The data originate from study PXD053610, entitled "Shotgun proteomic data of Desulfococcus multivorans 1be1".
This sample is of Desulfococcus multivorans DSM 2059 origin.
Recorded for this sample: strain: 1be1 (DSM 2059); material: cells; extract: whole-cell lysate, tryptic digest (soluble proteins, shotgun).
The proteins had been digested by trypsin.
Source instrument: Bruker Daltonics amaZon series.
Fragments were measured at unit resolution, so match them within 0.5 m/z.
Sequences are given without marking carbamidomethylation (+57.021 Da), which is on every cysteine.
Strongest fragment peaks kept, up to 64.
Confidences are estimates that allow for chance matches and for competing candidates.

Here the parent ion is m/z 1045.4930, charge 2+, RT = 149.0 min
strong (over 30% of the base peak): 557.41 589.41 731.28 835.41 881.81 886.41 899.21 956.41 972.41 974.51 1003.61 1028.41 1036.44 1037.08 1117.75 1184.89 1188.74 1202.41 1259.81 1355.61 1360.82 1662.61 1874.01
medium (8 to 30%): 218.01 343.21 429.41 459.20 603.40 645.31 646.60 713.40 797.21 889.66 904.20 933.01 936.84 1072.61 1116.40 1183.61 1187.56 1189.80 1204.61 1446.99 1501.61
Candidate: SPLMCAATAANIDEWGALAK (probable)
Modifications: only the fixed ones
Calculated mass: 2088.9972 Da
Mass error: -12.3 ppm
Share of listed intensity explained: 27%
Cleavages seen: 9 of 19
From protein: CO dehydrogenase/acetyl-CoA synthase delta subunit, TIM barrel (dsmv_0561, S7TGG6)
Observed mass: 2088.971 Da
Explained peaks: 589.41 b5, 974.51 b10, 956.41 b10-18, 1036.44 parent-18^2+, 731.28 b7, 1183.61 b12-18, 645.31 y6, 889.66 y8, 1187.56 y11, 1501.61 y15, 429.41 b4, 218.01 y2, 713.40 b7-18, 1116.40 y10, 459.20 y5